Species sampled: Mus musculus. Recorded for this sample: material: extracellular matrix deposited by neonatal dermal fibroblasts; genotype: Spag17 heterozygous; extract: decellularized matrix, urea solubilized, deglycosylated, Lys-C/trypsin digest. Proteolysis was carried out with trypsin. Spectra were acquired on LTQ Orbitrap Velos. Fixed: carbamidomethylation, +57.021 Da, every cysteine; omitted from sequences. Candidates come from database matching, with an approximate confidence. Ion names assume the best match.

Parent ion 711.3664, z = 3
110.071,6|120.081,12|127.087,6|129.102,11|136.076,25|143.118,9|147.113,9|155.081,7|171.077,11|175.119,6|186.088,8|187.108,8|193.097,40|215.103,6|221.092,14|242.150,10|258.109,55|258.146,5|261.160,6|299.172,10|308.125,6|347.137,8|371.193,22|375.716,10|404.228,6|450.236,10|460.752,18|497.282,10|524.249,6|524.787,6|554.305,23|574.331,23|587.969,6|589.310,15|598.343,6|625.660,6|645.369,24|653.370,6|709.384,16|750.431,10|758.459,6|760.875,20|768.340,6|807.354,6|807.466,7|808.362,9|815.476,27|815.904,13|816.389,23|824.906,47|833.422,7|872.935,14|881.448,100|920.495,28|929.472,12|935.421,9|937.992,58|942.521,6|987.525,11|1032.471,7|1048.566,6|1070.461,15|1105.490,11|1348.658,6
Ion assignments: 120.081 = imm(F); 129.102 = y1-H2O; 147.113 = y1; 186.088 = int NA; 242.150 = int LQ; 258.109 = b2; 371.193 = b3; 404.228 = y3-H2O; 524.787 = y8++; 587.969 = y14+++; 589.310 = y9++; 625.660 = y15+++; 760.875 = y12++; 815.904 = y13-H2O++; 816.389 = y13-NH3++; 824.906 = y13++; 872.935 = y14-NH3++; 881.448 = y14++; 929.472 = y15-NH3++; 937.992 = y15++; 987.525 = y16++; 1048.566 = y8
ID: (+43.01)-DVLLQVEDERRNAEQFK
P(correct): 85%
Modified residues: carbamylation on the N-terminus; Explained intensity: 49%; Measured neutral mass: 2131.077 Da; Residues whose order the peaks leave open: V6-D8, R10-F16